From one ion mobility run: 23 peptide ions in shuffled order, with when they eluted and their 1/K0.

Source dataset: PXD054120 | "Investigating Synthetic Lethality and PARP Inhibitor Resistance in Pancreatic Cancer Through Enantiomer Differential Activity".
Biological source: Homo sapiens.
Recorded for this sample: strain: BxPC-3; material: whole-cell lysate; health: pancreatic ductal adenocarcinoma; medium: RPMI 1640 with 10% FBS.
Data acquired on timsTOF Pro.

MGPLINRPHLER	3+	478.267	22.5	0.812
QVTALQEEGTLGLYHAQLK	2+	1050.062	35.6	1.243
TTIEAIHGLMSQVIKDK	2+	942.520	40.2	1.241
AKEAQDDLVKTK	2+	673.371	35.7	1.019
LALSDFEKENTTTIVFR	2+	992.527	42.9	1.219
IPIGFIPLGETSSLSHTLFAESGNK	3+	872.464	52.6	1.027
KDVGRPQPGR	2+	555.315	7.3	0.864
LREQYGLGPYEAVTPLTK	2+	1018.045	35.9	1.199
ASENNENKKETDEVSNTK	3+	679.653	7.6	0.912
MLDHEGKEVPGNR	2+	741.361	14.4	0.992
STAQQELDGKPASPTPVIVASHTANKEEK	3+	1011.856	22.9	1.083
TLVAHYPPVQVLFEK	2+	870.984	41.2	1.136
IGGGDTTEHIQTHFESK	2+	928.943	20.7	1.109
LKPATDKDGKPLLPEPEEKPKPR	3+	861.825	18.0	0.969
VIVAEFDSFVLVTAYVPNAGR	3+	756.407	58.9	1.015
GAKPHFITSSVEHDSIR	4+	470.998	19.9	0.841
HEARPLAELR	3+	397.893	15.9	0.795
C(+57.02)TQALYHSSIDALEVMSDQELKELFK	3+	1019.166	54.5	1.236
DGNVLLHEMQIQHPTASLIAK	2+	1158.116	38.7	1.270
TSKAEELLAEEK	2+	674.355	22.2	0.972
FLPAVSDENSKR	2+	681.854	20.7	1.019
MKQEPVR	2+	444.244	10.0	0.799
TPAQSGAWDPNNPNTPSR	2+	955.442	23.0	1.097